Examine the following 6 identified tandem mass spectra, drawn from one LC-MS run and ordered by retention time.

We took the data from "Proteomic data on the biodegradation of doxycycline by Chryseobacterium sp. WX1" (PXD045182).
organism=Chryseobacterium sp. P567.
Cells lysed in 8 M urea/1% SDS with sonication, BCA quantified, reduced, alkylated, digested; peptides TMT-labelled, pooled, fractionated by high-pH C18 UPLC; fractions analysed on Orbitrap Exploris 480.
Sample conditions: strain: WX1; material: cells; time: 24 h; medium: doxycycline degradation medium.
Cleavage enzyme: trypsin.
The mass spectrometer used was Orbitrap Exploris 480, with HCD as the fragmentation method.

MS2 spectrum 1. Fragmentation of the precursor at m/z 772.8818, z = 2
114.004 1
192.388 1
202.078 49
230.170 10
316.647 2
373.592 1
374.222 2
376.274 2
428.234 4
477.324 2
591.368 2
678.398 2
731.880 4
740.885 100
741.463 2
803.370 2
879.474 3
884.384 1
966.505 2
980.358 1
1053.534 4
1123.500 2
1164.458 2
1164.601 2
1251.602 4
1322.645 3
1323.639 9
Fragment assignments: 376.27 [y(1) +K[+229.1629]], 477.32 [y(2) +T], 591.37 [y(3) +N], 678.40 [y(4) +S], 879.47 [y(6) +SN], 966.51 [y(7) +S], 1053.53 [y(8) +S], 428.23 [b(2)-CH4SO], 803.37 [b(6)-CH4SO], 740.89 [parent-CH4SO++], 230.17 [whole tag]
Best hit: [+229.1629]-M[+15.9949]DSSSNSNTK[+229.1629]
Assignment confidence: strong
Molecular formula: C55[13C]8H107N15[15N]2O25S | Calculated monoisotopic mass: 1543.7554 Da | Mass error: -4.1 ppm | Precursor neutral mass: 1543.749 Da

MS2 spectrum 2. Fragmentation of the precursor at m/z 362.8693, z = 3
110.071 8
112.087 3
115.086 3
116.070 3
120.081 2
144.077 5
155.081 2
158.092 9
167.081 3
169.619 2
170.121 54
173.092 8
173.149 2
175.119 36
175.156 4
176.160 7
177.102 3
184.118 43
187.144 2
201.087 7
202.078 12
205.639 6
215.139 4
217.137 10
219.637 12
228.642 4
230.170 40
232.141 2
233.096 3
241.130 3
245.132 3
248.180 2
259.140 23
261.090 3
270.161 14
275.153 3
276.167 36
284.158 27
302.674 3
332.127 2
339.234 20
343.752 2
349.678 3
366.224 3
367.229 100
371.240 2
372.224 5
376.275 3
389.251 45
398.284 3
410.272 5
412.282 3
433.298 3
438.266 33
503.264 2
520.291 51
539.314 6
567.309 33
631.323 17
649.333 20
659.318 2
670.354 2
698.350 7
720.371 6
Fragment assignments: 175.12 [y(1) +R], 276.17 [y(2) +T], 389.25 [y(3) +I], 520.29 [y(4) +M], 649.33 [y(5) +E], 720.37 [y(6) +A], 367.23 [b(1) +[+229.1629]-H], 184.12 [b(1)++], 438.27 [b(2) +A], 219.64 [b(2)++], 567.31 [b(3) +E], 284.16 [b(3)++], 698.35 [b(4) +M], 349.68 [b(4)++], 158.09 [y(1)-NH3], 259.14 [y(2)-NH3], 371.24 [y(3)-H2O], 372.22 [y(3)-NH3], 503.26 [y(4)-NH3], 631.32 [y(5)-H2O], 275.15 [b(3)-H2O++], 339.23 [a(1)], 410.27 [a(2)], 539.31 [a(3)], 670.35 [a(4)], 173.09 [internal AE-CO], 187.14 [internal IT-CO], 201.09 [internal AE], 215.14 [internal IT], 217.14 [internal MI-CO], 233.10 [internal EM-CO], 245.13 [internal MI], 261.09 [internal EM], 332.13 [internal AEM], 110.07 [imm H], 112.09 [imm R-NH3], 230.17 [whole tag]
Best hit: [+229.1629]-HAEMITR
Assignment confidence: very strong
Molecular formula: C43[13C]4H80N13[15N]O13S | Calculated monoisotopic mass: 1085.5855 Da | Mass error: +0.6 ppm | Precursor neutral mass: 1085.586 Da

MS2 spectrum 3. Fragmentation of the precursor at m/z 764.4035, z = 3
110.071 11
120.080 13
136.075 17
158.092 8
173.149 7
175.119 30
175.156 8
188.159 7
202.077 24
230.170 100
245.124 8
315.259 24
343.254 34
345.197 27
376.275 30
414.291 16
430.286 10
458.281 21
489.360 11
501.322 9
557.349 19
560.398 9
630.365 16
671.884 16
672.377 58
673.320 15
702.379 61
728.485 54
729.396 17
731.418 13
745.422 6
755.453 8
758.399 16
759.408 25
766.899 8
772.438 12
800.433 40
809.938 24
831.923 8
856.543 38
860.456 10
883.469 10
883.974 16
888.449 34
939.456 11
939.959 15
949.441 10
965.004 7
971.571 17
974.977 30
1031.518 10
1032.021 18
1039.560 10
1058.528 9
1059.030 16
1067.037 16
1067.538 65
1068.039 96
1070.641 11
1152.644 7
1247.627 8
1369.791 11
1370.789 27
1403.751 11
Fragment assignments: 175.12 [y(1) +R], 949.44 [y(7)], 1403.75 [y(9) +PK[+229.1629]], 702.38 [y(9)++], 766.90 [y(10)++ +E], 939.46 [y(13)++ +SEE], 974.98 [y(14)++ +A], 343.25 [b(1) +[+229.1629]-I], 414.29 [b(2) +A], 501.32 [b(3) +S], 630.37 [b(4) +E], 759.41 [b(5) +E], 888.45 [b(6) +E], 671.88 [b(8)++ +PK[+229.1629]], 745.42 [b(9)++ +F], 809.94 [b(10)++ +E], 883.47 [b(11)++ +F], 965.00 [b(12)++ +Y], 158.09 [y(1)-NH3], 245.12 [y(2)-NH3], 315.26 [a(1)], 860.46 [a(6)], 758.40 [parent-H2O+++], 120.08 [imm F], 136.08 [imm Y], 230.17 [whole tag], 883.97 [b(11)++ isotope], 939.96 [y(13)++ isotope]
Best hit: [+229.1629]-IASEEEPK[+229.1629]FEFYTSR
Assignment confidence: very strong
Molecular formula: C99[13C]8H161N21[15N]2O32 | Calculated monoisotopic mass: 2290.1887 Da | Mass error: -0.0 ppm | Precursor neutral mass: 2290.189 Da
Likely also present: [+229.1629]-DIVDGAPAAIK[+229.1629]/2 at m/z 764.46, with 376.28 [y(1)], 458.28 [b(2)], 489.36 [y(2)], 557.35 [b(3)], 560.40 [y(3)], 672.38 [b(4)], 728.49 [y(5)], 729.40 [b(5)], 800.43 [b(6)], 856.54 [y(7)], 971.57 [y(8)], 1039.56 [b(9)], 1070.64 [y(9)], 1152.64 [b(10)]

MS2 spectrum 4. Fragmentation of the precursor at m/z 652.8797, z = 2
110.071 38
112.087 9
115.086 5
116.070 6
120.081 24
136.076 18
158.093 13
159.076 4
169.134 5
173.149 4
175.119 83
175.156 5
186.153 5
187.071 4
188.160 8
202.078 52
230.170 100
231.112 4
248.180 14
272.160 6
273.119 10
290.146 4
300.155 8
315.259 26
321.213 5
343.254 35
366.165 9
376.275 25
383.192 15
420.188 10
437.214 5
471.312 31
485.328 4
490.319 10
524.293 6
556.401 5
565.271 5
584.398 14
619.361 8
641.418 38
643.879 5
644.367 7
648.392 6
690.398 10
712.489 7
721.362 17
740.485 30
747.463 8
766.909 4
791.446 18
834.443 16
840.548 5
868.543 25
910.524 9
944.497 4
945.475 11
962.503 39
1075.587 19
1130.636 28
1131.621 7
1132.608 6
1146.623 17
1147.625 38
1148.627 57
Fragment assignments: 175.12 [y(1) +R], 290.15 [y(2) +D], 437.21 [y(3) +F], 565.27 [y(4) +Q], 721.36 [y(6) +GV], 834.44 [y(7) +L], 962.50 [y(8) +Q], 343.25 [b(1) +[+229.1629]-I], 471.31 [b(2) +Q], 584.40 [b(3) +L], 641.42 [b(4) +G], 740.49 [b(5) +V], 868.54 [b(6) +Q], 1130.64 [b(8) +FD], 158.09 [y(1)-NH3], 273.12 [y(2)-NH3], 420.19 [y(3)-NH3], 944.50 [y(8)-H2O], 945.48 [y(8)-NH3], 315.26 [a(1)], 556.40 [a(3)], 712.49 [a(5)], 840.55 [a(6)], 643.88 [parent-H2O++], 644.37 [parent-NH3++], 112.09 [imm R-NH3], 120.08 [imm F], 230.17 [whole tag]
Best hit: [+229.1629]-IQLGVQFDR
Assignment confidence: very strong
Molecular formula: C56[13C]4H98N15[15N]O16 | Calculated monoisotopic mass: 1303.7451 Da | Mass error: -0.2 ppm | Precursor neutral mass: 1303.745 Da

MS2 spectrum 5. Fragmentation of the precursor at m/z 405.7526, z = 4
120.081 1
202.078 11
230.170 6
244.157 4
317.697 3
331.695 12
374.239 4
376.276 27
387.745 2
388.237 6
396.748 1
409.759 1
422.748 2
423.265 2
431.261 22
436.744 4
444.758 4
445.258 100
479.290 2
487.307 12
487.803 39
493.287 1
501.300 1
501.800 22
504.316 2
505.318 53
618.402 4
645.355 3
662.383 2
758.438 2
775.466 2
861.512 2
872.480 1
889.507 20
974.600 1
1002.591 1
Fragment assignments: 376.28 [y(1) +K[+229.1629]], 505.32 [y(2) +E], 618.40 [y(3) +L], 423.27 [y(5)++ +NL], 662.38 [b(3) +[+229.1629]-RFE], 331.70 [b(3)++], 775.47 [b(4) +I], 388.24 [b(4)++], 889.51 [b(5) +N], 445.26 [b(5)++], 1002.59 [b(6) +L], 501.80 [b(6)++], 487.31 [y(2)-H2O], 244.16 [y(2)-H2O++], 645.36 [b(3)-NH3], 758.44 [b(4)-NH3], 872.48 [b(5)-NH3], 436.74 [b(5)-NH3++], 493.29 [b(6)-NH3++], 861.51 [a(5)], 974.60 [a(6)], 120.08 [imm F], 230.17 [whole tag]
Best hit: [+229.1629]-RFEINLLEK[+229.1629]
Assignment confidence: very strong
Molecular formula: C69[13C]8H128N16[15N]2O19 | Calculated monoisotopic mass: 1618.9812 Da | Mass error: +0.0 ppm | Precursor neutral mass: 1618.981 Da

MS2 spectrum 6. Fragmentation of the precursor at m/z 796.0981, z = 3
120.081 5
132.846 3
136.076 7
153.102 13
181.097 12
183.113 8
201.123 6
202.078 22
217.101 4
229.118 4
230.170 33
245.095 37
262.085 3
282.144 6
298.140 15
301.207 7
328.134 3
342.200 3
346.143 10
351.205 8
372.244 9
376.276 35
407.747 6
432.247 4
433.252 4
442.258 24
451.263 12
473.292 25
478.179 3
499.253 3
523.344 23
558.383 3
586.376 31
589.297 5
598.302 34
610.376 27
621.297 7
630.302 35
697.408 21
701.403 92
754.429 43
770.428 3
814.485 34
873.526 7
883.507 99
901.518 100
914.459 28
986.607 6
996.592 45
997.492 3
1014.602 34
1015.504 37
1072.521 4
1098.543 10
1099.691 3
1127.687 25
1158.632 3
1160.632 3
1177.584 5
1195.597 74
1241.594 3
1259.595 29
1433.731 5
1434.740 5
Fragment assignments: 376.28 [y(1) +K[+229.1629]], 523.34 [y(2) +F], 610.38 [y(3) +S], 697.41 [y(4) +S], 754.43 [y(5) +G], 914.46 [y(6) +C[+57.0215]], 1015.50 [y(7) +T], 1259.60 [y(9) +PM[+15.9949]], 630.30 [y(9)++], 301.21 [b(1) +[+229.1629]-A], 372.24 [b(2) +A], 473.29 [b(3) +T], 586.38 [b(4) +I], 701.40 [b(5) +D], 814.49 [b(6) +L], 901.52 [b(7) +S], 1014.60 [b(8) +I], 1127.69 [b(9) +I], 997.49 [y(7)-H2O], 499.25 [y(7)-H2O++], 1098.54 [y(8)-CH4SO], 1195.60 [y(9)-CH4SO], 1241.59 [y(9)-H2O], 598.30 [y(9)-CH4SO++], 621.30 [y(9)-H2O++], 883.51 [b(7)-H2O], 996.59 [b(8)-H2O], 558.38 [a(4)], 873.53 [a(7)], 986.61 [a(8)], 1099.69 [a(9)], 183.11 [internal LS-H2O], 201.12 [internal LS], 217.10 [internal PM[+15.9949]-CO], 229.12 [internal ID], 245.10 [internal PM[+15.9949]], 262.09 [internal TC[+57.0215]], 328.13 [internal PM[+15.9949]T-H2O], 342.20 [internal IDL], 346.14 [internal PM[+15.9949]T], 120.08 [imm F], 230.17 [whole tag]
Best hit: [+229.1629]-AATIDLSIIPM[+15.9949]TC[+57.0215]GSSFK[+229.1629]
Assignment confidence: very strong
Molecular formula: C99[13C]8H178N22[15N]2O32S2 | Calculated monoisotopic mass: 2385.2690 Da | Mass error: +1.5 ppm | Precursor neutral mass: 2385.272 Da